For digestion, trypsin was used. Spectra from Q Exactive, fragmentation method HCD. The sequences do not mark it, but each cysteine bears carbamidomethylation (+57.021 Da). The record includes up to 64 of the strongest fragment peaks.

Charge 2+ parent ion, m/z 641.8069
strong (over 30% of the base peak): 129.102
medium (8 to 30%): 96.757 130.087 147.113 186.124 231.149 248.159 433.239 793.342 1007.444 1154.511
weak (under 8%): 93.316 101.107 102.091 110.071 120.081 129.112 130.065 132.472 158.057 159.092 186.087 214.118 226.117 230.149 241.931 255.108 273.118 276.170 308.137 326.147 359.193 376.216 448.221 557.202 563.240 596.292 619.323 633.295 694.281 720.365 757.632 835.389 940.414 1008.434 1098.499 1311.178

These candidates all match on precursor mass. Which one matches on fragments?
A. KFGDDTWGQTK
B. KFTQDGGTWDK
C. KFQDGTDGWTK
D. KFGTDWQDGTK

The answer is A, KFGDDTWGQTK.

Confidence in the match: very high, 99%
Peak identities: a1 101.107, F immonium 120.081, y1-H2O 129.102, y1-NH3 130.087, y1 147.113, W immonium 159.092, internal-GQ 186.087, y2-H2O 230.149, y2 248.159, b5-H2O++ 273.118, b2 276.170, y3-NH3 359.193, y3 376.216, y4 433.239, b4 448.221, b5 563.240, y5 619.323, precursor-NH3++ 633.295, y6 720.365, y7 835.389, y9 1007.444, y10 1154.511